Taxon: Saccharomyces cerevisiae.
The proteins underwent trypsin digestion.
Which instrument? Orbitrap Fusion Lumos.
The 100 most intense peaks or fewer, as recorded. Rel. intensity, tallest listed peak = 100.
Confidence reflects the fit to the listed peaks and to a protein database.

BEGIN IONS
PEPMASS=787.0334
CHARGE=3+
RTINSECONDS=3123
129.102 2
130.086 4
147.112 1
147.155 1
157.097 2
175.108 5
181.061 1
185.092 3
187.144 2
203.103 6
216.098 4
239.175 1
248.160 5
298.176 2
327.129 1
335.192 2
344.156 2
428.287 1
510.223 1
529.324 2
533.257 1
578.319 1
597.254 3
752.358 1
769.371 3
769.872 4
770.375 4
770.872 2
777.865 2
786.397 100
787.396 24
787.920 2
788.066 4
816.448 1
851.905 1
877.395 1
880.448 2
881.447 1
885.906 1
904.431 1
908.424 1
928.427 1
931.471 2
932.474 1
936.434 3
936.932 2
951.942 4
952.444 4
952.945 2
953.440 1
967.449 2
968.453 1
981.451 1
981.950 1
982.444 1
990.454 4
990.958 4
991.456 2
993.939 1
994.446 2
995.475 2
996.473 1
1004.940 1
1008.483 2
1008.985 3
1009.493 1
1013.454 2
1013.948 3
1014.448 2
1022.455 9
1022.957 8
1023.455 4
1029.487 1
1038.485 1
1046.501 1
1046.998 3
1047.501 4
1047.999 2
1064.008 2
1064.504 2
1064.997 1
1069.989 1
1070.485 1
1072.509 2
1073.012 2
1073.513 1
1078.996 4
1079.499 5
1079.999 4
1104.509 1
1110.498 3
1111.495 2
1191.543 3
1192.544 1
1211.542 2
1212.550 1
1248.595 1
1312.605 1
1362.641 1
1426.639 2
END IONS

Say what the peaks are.
ion	m/z
y1-H2O+	129.102
y1-NH3+	130.086
y1+	147.112
b2+	216.098
b3-NH3+	327.129
y3+	335.192
b3+	344.156
y7+	752.358
y15++	769.872
y15++ isotope	770.375
y15++ 2nd isotope	770.872
y17++	908.424
y18++	951.942
y18++ isotope	952.444
y18++ 2nd isotope	952.945
y18++ 3rd isotope	953.440
y10+	967.449
y10+ isotope	968.453
y19++	1008.483
y19++ isotope	1008.985
y19++ 2nd isotope	1009.493
y20-NH3++	1064.008
y20-NH3++ isotope	1064.504
y20-NH3++ 2nd isotope	1064.997
y20++	1072.509
y20++ isotope	1073.012
y20++ 2nd isotope	1073.513
y11+	1104.509
y12+	1191.543
y12+ isotope	1192.544

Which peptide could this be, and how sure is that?
SQQLSNYPHISHGSAC(+57.02)ASVTSK
Conf.: probable

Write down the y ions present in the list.
y1, y3, y7, y10, y11, y12, y15, y17, y18, y19 and y20.

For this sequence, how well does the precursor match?
Compared with the calculated m/z (787.0414), the error amounts to -10.1 ppm.

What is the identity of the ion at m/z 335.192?
It is y3+ at m/z 335.192: the last 3 residues (TSK), charge 1+.

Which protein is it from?
Transposon Ty1-BR Gag polyprotein (TY1A-BR, Q12217), residues 3 to 24; the same sequence is also encoded elsewhere (other genes: 16).